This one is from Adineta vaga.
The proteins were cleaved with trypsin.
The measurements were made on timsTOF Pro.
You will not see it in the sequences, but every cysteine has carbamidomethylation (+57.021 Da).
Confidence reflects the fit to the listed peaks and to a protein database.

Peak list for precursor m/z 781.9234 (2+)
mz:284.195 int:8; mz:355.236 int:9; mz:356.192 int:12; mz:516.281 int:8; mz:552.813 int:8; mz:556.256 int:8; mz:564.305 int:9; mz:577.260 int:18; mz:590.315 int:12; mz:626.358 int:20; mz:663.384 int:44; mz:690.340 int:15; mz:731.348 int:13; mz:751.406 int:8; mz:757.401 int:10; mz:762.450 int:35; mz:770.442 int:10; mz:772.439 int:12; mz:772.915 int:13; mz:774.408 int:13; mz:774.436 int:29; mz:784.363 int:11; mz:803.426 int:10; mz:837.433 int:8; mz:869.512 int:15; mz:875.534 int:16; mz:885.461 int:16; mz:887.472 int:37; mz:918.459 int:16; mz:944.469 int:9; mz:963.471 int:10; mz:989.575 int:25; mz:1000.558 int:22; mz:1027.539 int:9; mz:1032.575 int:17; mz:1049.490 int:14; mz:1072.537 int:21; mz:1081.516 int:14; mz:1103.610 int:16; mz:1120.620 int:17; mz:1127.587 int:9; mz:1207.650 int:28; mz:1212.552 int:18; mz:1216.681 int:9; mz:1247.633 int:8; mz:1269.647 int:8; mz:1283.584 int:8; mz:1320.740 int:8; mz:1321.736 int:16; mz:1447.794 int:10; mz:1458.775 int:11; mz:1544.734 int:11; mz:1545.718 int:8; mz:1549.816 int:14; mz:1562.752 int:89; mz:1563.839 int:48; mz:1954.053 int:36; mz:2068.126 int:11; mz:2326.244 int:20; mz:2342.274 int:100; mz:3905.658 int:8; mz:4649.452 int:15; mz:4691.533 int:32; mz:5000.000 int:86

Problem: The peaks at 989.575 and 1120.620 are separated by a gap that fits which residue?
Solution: The gap comes to 131.045. The residue that fits is methionine (M), residue mass 131.040.

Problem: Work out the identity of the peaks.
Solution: y6 = 663.384; y7 = 762.450; y11 = 1207.650; y9 = 989.575; y10 = 1120.620; y8 = 875.534; p-18^2 = 772.915; b3 = 356.192; b7-17 = 784.363; b5-18 = 556.256; y12 = 1320.740

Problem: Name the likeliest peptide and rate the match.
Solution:
#1 NQLSMNIVGQAFLK, firm, 99%

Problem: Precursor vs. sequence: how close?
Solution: The mass error is +2.3 ppm, as the calculated m/z is 781.9216.